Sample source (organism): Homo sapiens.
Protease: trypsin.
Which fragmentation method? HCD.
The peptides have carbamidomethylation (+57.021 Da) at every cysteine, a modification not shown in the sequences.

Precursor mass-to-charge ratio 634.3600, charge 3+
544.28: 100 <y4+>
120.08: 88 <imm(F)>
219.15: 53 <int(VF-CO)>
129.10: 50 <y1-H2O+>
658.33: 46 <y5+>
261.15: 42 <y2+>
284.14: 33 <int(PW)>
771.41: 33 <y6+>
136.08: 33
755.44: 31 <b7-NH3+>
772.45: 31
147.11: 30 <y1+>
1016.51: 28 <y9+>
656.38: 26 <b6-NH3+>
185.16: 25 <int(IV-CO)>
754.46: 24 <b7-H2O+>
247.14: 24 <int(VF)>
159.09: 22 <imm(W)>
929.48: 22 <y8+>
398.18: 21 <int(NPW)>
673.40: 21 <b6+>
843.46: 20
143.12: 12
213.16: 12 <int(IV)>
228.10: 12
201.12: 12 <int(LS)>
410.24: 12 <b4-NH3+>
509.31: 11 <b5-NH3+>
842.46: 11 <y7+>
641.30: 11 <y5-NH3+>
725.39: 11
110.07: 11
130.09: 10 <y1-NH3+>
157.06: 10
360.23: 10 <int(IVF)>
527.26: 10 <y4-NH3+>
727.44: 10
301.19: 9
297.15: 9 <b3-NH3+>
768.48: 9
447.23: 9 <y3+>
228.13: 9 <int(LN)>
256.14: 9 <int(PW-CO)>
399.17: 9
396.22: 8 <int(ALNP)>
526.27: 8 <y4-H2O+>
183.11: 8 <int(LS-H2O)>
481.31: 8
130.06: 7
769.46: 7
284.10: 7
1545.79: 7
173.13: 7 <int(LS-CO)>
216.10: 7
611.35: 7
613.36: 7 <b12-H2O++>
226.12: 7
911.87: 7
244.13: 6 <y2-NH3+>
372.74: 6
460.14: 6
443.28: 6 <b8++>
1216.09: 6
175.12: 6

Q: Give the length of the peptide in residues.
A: A total of 17 residues.

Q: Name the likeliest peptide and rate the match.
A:
- QGKIVFVLSSALNPWNK	99%

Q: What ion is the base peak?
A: The ion y4+ gives the peak at m/z 544.28; it corresponds to the last 4 residues (PWNK), charge 1+.

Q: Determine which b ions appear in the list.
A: b6 and b8.

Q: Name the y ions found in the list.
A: y1, y2, y3, y4, y5, y6, y7, y8 and y9.

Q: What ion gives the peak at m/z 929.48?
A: The peak at m/z 929.48 is y8+: the last 8 residues (SALNPWNK), charge 1+.